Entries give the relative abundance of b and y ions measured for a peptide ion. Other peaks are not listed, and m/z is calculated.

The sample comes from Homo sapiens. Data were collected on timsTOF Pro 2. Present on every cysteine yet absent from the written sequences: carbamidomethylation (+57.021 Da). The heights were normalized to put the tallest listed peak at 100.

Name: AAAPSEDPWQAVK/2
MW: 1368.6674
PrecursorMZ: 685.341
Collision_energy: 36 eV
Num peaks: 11
311.171 38 b4
527.246 70 b6
631.356 31 y5
642.273 65 b7
728.409 67 y6
843.436 100 y7
925.405 33 b9
972.479 42 y8
1059.510 69 y9
1124.501 35 b11
1156.563 38 y10

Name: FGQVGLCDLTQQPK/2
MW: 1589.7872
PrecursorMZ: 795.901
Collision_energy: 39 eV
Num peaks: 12
244.166 69 y2
333.156 100 b3
432.224 63 b4
601.330 42 y5
602.330 46 b6
762.360 31 b7
877.387 22 b8
989.472 46 y8
990.471 32 b9
1102.556 53 y9
1159.578 72 y10
1258.646 32 y11

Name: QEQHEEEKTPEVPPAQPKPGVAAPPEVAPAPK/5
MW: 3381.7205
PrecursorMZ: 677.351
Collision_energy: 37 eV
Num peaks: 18
244.166 74 y2
315.203 38 y3
412.255 42 y4
453.258 100 y9^2
483.293 100 y5
523.226 39 b4
582.361 30 y6
618.778 47 b10^2
652.269 49 b5
711.404 34 y7
732.834 25 b12^2
781.311 25 b6
781.360 35 b13^2
808.456 98 y8
905.509 41 y9
910.354 50 b7
929.434 49 b16^2
1139.496 17 b9

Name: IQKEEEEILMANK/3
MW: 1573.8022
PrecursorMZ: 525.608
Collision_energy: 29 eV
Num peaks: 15
332.193 100 y3
443.711 65 b7^2
463.233 66 y4
500.253 45 b8^2
576.317 62 y5
628.330 19 b5
667.337 59 y11^2
689.401 61 y6
731.366 41 y12^2
757.373 43 b6
818.444 53 y7
886.415 56 b7
999.499 34 b8
1076.529 39 y9
1205.572 33 y10

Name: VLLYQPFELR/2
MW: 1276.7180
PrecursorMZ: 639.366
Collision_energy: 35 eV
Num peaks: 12
213.160 43 b2
288.203 36 y2
326.244 31 b3
417.246 34 y3
489.307 23 b4
564.314 35 y4
617.366 25 b5
661.367 100 y5
789.425 40 y6
952.489 60 y7
1065.573 43 y8
1178.657 35 y9